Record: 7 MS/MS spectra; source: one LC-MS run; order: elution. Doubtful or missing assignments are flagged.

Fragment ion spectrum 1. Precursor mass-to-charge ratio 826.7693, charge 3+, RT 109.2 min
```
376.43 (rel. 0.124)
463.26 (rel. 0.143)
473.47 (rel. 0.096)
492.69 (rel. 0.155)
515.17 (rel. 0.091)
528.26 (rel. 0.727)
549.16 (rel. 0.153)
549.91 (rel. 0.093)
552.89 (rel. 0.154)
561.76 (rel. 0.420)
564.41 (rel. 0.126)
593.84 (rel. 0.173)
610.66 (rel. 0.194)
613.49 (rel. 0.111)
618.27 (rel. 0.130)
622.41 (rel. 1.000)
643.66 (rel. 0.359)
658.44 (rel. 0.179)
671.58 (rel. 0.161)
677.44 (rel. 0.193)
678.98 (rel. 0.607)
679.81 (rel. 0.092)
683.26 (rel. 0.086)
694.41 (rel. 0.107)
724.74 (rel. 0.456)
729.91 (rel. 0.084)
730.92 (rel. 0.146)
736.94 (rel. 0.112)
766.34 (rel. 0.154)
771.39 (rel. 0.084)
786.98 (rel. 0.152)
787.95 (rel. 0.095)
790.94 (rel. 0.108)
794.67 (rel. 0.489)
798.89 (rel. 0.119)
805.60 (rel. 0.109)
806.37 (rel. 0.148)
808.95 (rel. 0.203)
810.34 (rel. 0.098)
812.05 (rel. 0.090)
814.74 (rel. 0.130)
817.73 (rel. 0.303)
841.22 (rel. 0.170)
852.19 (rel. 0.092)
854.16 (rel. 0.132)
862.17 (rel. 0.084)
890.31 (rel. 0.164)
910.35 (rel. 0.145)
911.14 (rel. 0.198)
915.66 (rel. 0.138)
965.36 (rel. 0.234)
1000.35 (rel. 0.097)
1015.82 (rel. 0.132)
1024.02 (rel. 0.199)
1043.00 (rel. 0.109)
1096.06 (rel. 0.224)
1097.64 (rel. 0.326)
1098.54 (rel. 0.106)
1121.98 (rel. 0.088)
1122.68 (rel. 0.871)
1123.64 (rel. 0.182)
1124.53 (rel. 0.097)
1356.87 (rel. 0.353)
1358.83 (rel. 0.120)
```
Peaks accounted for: y1 +K[+229.1629] = 376.43; y2 +S = 463.26; y3 +T = 564.41; y9 = 1122.68; y9^2 = 561.76; b9^2 = 528.26; b10^2 +M = 593.84; b11^2 +G = 622.41; b12 +L = 1356.87; b12^2 = 678.98; b15^2 +PSS = 814.74; b11-18^2 = 613.49; y10^2 or y4-17 = 618.27; y9 M+1 = 1123.64
Peptide call: [+229.1629]-ALANAAENAMGLPSSDTATSK[+229.1629] (confidence 90%)
Chemical formula: C98[13C]8H178N26[15N]2O37S; Observed mass: 2477.286 Da

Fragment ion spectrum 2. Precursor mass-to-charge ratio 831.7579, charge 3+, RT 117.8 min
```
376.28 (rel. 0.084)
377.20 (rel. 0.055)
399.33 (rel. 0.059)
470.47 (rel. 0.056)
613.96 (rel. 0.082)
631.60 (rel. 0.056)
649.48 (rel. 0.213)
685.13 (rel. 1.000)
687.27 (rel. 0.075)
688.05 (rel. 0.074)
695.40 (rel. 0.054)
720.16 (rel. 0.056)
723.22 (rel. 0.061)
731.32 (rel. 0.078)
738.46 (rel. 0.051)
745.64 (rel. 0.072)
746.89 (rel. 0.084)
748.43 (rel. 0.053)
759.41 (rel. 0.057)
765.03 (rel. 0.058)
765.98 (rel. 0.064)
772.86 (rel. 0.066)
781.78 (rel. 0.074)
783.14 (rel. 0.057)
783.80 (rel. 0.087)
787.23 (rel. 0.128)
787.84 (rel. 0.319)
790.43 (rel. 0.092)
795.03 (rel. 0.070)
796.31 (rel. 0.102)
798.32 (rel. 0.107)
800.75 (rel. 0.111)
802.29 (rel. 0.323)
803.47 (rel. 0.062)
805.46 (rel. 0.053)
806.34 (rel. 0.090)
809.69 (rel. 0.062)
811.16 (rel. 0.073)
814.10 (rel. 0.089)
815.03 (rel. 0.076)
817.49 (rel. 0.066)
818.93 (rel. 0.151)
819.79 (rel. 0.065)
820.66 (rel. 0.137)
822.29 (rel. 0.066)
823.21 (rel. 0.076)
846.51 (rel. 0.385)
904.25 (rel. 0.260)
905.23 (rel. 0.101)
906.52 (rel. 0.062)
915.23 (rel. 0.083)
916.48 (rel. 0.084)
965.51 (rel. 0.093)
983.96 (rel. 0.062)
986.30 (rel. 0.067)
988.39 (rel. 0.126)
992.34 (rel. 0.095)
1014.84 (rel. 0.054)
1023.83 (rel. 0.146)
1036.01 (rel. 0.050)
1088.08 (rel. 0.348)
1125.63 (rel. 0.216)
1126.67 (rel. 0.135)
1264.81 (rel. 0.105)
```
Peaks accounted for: y6 = 687.27; y7 +D = 802.29; y8 +L = 915.23; y10 +PL = 1125.63; b8^2 = 470.47; b11^2 +SEA = 613.96; b12^2 +A = 649.48; b13^2 +A = 685.13; b16^2 +PLL = 846.51; b17^2 +D = 904.25; b19^2 +PA = 988.39; b20^2 +A = 1023.83; b6-17 = 738.46; y7 M+1 = 803.47; y10 M+1 = 1126.67
Peptide call: [+229.1629]-ASRPGGPSSEAAAPLLDPAAQWD (confidence 90%)
Chemical formula: C106[13C]4H170N29[15N]O36; Observed mass: 2492.252 Da

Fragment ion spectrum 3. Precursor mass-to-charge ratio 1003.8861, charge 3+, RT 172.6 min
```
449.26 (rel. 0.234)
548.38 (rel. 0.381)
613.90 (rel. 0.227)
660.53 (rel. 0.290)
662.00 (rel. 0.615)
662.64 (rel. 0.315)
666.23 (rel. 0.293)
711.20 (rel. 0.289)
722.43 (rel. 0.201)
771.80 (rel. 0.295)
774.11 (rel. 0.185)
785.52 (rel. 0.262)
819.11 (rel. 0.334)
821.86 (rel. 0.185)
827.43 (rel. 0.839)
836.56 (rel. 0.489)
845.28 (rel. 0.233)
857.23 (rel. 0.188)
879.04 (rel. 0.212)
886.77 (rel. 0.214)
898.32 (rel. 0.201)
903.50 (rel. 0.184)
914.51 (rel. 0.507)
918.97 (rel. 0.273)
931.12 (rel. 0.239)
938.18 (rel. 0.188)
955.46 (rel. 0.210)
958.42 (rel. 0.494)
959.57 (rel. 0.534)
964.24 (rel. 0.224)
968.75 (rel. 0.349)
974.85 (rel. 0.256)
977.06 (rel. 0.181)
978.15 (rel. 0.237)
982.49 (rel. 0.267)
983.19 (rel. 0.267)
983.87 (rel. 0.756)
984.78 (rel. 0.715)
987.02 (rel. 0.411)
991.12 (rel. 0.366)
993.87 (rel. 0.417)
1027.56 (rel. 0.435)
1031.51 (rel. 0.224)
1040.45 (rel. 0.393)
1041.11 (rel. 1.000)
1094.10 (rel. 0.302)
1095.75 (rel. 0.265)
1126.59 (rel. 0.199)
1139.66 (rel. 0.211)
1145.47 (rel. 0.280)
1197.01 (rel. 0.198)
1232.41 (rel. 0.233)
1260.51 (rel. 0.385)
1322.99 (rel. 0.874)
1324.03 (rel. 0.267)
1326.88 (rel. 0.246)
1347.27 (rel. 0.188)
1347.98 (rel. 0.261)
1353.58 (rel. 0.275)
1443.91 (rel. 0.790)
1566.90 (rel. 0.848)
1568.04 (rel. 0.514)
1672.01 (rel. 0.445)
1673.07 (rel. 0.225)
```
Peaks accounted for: none made
Peptide call: unknown
Observed mass: 3008.636 Da

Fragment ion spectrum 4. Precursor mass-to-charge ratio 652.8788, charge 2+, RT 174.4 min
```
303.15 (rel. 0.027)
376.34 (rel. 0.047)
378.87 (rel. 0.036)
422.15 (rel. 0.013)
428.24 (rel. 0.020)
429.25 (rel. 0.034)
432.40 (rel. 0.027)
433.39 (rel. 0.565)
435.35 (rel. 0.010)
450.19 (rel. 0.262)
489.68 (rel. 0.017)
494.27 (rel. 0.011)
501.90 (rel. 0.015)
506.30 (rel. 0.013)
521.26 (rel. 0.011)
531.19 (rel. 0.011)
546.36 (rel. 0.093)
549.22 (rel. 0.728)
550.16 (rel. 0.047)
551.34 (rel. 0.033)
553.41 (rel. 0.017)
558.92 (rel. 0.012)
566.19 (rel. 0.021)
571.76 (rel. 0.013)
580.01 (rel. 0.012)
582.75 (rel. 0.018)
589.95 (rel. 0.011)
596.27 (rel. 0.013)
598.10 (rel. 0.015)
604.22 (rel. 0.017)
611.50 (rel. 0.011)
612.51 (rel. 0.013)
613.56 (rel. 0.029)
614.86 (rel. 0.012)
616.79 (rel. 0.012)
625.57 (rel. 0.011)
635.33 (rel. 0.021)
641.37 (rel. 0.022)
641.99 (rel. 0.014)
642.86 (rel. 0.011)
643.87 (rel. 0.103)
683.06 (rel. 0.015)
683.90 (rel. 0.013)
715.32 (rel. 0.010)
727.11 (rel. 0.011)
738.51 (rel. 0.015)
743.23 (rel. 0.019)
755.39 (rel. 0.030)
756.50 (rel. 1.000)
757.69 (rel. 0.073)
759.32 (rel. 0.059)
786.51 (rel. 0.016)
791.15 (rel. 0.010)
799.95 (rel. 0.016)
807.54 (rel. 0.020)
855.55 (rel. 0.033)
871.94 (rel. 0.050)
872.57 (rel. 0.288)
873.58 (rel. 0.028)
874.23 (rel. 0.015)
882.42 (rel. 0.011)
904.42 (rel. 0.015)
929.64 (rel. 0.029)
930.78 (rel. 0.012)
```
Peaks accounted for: y1 +K[+229.1629] = 376.34; y2 +G = 433.39; y3 +L = 546.36; y5 +PL = 756.50; y5^2 = 378.87; b2 +[+42.0106]-ME = 303.15; b3 +F = 450.19; b4 +V = 549.22; b6 +PL = 759.32; b7 +L = 872.57; b8 +G = 929.64; precursor-18^2 = 643.87; b4 M+1 = 550.16; y5 M+1 = 757.69; b7 M+1 = 873.58; b8 M+1 = 930.78
Peptide call: [+42.0106]-MEFVPLLGK[+229.1629] (confidence 95%)
Chemical formula: C59[13C]4H102N11[15N]O15S; Observed mass: 1303.743 Da

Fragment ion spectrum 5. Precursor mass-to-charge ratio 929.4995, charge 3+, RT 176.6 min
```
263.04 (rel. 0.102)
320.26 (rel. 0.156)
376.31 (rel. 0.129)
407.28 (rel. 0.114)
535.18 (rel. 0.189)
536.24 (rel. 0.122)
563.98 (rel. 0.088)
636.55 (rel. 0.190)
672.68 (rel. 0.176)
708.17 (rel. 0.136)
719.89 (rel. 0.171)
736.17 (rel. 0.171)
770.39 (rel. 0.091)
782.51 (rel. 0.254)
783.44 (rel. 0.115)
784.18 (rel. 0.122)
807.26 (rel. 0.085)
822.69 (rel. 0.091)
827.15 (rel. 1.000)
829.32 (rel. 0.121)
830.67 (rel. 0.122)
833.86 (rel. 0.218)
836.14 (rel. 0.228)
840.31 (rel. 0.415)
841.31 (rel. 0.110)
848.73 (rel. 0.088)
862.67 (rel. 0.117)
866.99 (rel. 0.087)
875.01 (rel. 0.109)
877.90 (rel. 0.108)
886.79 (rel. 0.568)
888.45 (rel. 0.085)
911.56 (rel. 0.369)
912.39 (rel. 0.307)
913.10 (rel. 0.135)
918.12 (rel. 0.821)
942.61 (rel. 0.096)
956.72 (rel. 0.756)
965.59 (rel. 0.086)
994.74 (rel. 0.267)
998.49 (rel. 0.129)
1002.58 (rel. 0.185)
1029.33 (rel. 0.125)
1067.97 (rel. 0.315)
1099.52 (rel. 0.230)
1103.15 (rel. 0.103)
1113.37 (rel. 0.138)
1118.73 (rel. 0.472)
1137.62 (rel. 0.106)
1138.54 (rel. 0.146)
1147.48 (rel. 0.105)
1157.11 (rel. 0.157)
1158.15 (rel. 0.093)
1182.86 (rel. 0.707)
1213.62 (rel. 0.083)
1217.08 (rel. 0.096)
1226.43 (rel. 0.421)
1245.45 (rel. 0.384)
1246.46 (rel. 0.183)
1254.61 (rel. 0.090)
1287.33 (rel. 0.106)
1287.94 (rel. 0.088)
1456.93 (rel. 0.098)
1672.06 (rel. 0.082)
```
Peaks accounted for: none made
Peptide call: unknown
Observed mass: 2785.477 Da

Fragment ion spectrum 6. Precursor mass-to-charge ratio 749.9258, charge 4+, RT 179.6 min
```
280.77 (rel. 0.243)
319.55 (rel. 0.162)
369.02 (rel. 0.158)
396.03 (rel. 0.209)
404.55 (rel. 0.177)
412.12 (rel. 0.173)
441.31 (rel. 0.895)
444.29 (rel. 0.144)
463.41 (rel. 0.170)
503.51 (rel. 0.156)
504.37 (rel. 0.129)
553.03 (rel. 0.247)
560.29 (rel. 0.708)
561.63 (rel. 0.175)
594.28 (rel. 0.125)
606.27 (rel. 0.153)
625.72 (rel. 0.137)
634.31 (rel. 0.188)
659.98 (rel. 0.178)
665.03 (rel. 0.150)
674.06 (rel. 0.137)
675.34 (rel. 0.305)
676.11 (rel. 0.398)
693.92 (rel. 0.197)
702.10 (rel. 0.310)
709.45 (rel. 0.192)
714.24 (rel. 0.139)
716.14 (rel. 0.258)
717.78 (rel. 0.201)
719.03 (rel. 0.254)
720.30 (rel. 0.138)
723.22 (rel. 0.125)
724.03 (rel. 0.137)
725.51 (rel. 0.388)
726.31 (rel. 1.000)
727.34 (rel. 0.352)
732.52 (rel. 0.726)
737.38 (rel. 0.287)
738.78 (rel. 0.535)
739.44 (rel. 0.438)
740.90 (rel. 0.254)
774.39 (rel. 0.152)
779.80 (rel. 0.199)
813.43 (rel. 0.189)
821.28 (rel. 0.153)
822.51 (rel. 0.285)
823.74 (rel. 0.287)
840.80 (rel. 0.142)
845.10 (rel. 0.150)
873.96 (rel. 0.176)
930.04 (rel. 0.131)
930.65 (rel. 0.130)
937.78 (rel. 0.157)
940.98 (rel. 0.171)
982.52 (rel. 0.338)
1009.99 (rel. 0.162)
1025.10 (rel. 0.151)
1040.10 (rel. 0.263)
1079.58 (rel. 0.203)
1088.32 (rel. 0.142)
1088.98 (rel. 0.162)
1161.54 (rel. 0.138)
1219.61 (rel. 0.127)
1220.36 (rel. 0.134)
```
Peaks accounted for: y2 +SK[+229.1629] = 463.41; y3 +P = 560.29; y3^2 = 280.77; y4 +D = 675.34; y5 +F = 822.51; b2 +[+229.1629]-VD = 444.29; b5 +PPV = 737.38; b13^2 = 779.80; b18^2 = 1088.32; b19^2 +F = 1161.54; y15^2 or b16^2 = 982.52; b20^2 or y20-18^2 = 1219.61
Peptide call: [+229.1629]-VDPPVSPLAINLLEQM[+15.9949]LVFDPSK[+229.1629] (confidence 90%)
Chemical formula: C132[13C]8H228N28[15N]2O39S; Observed mass: 2995.674 Da

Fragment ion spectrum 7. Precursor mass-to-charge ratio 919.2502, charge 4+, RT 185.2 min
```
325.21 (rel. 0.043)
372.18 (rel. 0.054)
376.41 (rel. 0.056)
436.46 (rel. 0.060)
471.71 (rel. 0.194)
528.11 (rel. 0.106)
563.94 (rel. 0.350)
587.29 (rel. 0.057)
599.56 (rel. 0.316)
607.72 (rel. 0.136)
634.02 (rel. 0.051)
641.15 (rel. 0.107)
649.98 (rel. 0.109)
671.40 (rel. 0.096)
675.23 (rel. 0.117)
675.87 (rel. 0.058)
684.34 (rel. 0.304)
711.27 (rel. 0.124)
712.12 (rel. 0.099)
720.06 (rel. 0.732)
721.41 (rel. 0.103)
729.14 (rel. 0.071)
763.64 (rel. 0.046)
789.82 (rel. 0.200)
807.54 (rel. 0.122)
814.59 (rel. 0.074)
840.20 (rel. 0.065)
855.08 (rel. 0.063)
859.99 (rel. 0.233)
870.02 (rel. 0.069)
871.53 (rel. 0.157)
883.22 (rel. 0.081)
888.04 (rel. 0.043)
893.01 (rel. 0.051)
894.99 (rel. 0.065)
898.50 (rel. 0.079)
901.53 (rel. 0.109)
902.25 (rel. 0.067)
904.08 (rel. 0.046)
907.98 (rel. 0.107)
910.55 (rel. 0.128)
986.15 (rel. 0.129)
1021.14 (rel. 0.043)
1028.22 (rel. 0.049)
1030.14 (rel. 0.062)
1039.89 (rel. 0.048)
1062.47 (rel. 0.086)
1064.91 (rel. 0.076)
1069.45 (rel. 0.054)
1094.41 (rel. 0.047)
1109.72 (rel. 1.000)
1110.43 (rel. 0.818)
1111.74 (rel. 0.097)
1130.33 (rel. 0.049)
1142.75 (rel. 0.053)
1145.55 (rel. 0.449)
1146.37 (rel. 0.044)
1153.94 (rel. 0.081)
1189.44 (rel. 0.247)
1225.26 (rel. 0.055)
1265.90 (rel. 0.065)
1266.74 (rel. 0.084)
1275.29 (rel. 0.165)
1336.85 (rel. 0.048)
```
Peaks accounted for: y22^2 = 1109.72; y23^2 +A = 1145.55; b5 = 671.40; b7 +AE = 871.53; b10^2 +ALA = 563.94; b11^2 +A = 599.56; b12^2 +T = 649.98
Peptide call: [+229.1629]-ALDAAAEALAATSAPSPALAGSLSLFGALLEQGHPR (confidence 55%)
Observed mass: 3672.972 Da

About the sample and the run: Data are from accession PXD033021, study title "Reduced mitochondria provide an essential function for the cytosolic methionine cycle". The sample was sourced from Paratrimastix pyriformis. Sample conditions: material: cells; tmt channels: differential centrifugation subcellular fractions (LOPIT). Cleavage enzyme: trypsin. Measured on Orbitrap Fusion (CID). Low-resolution MS/MS; allow 0.5 m/z on fragment masses.